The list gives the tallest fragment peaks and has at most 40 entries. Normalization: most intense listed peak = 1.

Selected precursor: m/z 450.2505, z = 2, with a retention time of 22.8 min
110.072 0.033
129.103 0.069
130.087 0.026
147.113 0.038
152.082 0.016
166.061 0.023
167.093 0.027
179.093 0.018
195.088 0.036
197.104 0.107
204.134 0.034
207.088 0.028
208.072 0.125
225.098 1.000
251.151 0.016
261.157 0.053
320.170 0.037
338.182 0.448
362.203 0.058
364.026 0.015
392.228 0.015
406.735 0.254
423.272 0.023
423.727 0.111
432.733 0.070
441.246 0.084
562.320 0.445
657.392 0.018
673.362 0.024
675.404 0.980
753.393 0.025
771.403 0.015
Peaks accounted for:
147.113: y1 +K
204.134: y2 +G
261.157: y3 +G
362.203: y4 +T
562.320: y6 +IS
675.404: y7 +L
406.735: y8 2+ +H
225.098: b2 +SH
338.182: b3 +L
753.393: b8
129.103: y1-H2O
130.087: y1-NH3
657.392: y7-H2O
207.088: b2-H2O
197.104: a2
441.246: p-H2O 2+
251.151: internal HL
110.072: imm H
Rank 1: SHLISTGGK
Confidence in the match: confident, 99%
Intensity explained: 87%; Residues whose order the peaks leave open: I4-S5

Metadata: Species of origin: Homo sapiens. Tandem mass spectra were obtained by HCD.